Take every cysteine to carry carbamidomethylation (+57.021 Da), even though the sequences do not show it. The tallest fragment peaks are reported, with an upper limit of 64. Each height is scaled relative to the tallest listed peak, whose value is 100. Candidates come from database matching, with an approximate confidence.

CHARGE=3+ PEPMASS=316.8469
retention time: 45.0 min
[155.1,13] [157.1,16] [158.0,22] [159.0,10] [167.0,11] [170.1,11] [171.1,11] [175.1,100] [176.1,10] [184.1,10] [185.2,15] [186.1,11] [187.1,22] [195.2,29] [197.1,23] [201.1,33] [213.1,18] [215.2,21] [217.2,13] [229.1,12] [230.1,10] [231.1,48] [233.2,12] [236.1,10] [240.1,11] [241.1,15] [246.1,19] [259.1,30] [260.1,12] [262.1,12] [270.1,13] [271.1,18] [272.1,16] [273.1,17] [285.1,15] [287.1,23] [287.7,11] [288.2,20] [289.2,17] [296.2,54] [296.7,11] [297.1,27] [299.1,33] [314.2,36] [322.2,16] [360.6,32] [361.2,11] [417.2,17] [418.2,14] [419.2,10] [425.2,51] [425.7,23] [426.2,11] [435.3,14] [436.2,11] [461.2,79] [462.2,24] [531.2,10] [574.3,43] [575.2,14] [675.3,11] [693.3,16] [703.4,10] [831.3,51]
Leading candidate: LLNFQSAR - 98%
Calculated monoisotopic mass: 947.5189 Da
Intensity explained: 22%
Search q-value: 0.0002
Taxon: Escherichia coli
Precursor neutral mass: 947.519 Da
Stretches of unproven order: L1-F4, Q5-S6
Interpreted peaks: [(175.1, "y1"), (461.2, "y4"), (231.1, "y4(2+)"), (462.2, "y4 isotope"), (246.1, "y2"), (157.1, "y1-H2O"), (229.1, "y2-NH3"), (703.4, "b6")]

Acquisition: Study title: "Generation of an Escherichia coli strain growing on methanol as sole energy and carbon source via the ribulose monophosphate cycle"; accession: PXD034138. Origin (species): Escherichia coli. Sample conditions: material: cells. The protease here was trypsin. MS/MS acquired on Orbitrap Fusion Lumos. Fragment masses are of low resolution, good to about 0.5 m/z.